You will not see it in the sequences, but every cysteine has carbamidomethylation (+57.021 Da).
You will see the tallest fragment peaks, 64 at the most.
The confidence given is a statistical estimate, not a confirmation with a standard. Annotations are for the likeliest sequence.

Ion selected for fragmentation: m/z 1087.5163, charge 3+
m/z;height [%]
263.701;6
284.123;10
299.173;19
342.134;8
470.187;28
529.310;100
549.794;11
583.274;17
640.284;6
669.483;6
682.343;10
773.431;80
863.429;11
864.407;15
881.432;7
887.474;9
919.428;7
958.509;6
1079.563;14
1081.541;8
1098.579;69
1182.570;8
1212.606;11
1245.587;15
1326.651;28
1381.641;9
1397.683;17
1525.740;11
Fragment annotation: y5 (529.310), y7 +PF (773.431), y8 +N (887.474), y10 +PN (1098.579), y10++ (549.794), y11 +N (1212.606), y12 +N (1326.651), y13 +A (1397.683), b3 +QGI (299.173), b6 +PDE (640.284), b8 +QI (881.432), b10 +VV (1079.563), y10-NH3 (1081.541), b8-H2O (863.429), b8-NH3 (864.407), int PDEQ (470.187), int PDEQI (583.274), int PDEQIV (682.343)
Sequence: QGIPDEQIVVMM(ox)YDDIANNPNNPFPGSIR (prob. 55%) / QGIPDEQIVVM(ox)MYDDIANNPNNPFPGSIR (prob. 35%)

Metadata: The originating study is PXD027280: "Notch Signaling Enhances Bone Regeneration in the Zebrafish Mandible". Sample: Danio rerio. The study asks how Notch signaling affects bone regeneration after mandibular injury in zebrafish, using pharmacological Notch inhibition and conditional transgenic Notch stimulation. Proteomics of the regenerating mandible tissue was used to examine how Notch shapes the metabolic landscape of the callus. Homogenized mandible tissue protein (200 µg) digested by FASP with LysC and trypsin, C18 desalted; nanoUPLC 180 min reversed-phase gradient on Q Exactive HF, positive ESI, Top15 data-dependent HCD. Experimental condition: material: regenerating mandible tissue. Peptides were generated by digestion with trypsin. The measurements were made on Q Exactive HF. These are deconvoluted peaks, so an ion of higher charge, the precursor included, can appear at its 1+ m/z.